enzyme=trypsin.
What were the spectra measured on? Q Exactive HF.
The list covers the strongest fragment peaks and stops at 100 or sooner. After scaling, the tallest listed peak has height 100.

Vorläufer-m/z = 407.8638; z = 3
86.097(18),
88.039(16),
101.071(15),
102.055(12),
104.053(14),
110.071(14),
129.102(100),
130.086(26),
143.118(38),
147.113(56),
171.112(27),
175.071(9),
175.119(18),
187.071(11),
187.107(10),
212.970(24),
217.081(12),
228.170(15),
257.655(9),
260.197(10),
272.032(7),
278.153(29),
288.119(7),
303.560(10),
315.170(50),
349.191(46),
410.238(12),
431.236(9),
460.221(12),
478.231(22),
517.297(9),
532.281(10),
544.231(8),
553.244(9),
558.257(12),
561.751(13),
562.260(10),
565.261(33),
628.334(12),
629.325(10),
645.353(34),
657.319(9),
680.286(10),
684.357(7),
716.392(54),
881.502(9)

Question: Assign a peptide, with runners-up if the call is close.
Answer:
1. VKADQDSEAMK [confident]

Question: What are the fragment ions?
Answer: [(88.039, "D immonium"), (101.071, "Q immonium"), (102.055, "E immonium"), (104.053, "M immonium"), (129.102, "y(1)-18"), (130.086, "y(1)-17"), (147.113, "y(1)"), (228.170, "b(2)"), (278.153, "y(2)"), (288.119, "int(SEA)"), (349.191, "y(3)"), (460.221, "y(4)-18"), (478.231, "y(4)"), (553.244, "y(10)-17(2+)"), (561.751, "y(10)(2+)"), (565.261, "y(5)"), (629.325, "a(6)"), (657.319, "b(6)"), (680.286, "y(6)")]